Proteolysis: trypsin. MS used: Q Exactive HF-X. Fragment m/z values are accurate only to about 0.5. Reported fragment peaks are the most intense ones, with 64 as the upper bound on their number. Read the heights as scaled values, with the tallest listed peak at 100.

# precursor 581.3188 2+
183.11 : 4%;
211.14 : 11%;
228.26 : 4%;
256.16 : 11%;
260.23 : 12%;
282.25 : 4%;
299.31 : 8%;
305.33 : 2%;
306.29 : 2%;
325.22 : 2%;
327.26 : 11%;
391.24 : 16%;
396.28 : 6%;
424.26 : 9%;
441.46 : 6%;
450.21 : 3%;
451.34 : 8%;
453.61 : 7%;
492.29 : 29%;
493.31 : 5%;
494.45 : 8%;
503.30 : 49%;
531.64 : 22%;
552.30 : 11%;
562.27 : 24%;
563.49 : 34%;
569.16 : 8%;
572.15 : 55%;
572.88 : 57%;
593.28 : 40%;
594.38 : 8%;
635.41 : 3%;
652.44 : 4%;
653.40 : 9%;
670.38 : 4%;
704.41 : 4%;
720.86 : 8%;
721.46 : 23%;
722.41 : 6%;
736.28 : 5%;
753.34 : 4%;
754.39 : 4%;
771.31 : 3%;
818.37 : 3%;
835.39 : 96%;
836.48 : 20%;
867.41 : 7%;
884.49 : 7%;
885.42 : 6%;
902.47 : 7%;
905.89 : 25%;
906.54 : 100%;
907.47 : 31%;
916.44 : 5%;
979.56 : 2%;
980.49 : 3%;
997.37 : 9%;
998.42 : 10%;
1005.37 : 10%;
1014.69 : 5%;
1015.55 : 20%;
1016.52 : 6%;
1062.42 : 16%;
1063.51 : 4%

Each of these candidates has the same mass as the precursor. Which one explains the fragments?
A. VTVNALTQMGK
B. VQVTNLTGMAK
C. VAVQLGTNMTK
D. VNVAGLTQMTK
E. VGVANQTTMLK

The peptide is VGVANQTTMLK (E).

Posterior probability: 99%
What each peak is:
y8 906.54
y7 835.39
parent-18(2+) 572.15
y9(2+) 503.30
y5 593.28
y8 iso1 907.47
y4 492.29
y6 721.46
y10(2+) 531.64
b10 1015.55
y7 iso1 836.48
y10 1062.42
y3 391.24
y2 260.23
b3 256.16
b6-17 552.30
b4 327.26
b10-17 998.42
y9 1005.37
b5-17 424.26
b10-18 997.37
b7-17 653.40
y9-18(2+) 494.45
b6 569.16
a4 299.31
y5 iso1 594.38
b9-18 884.49
b9 902.47
b10 iso1 1016.52
y6 iso1 722.41
y4 iso1 493.31
y10 iso1 1063.51
y6-17 704.41
b8-17 754.39
b7 670.38
b8-18 753.34
a3 228.26
b7-18 652.44
y7-17 818.37
b8 771.31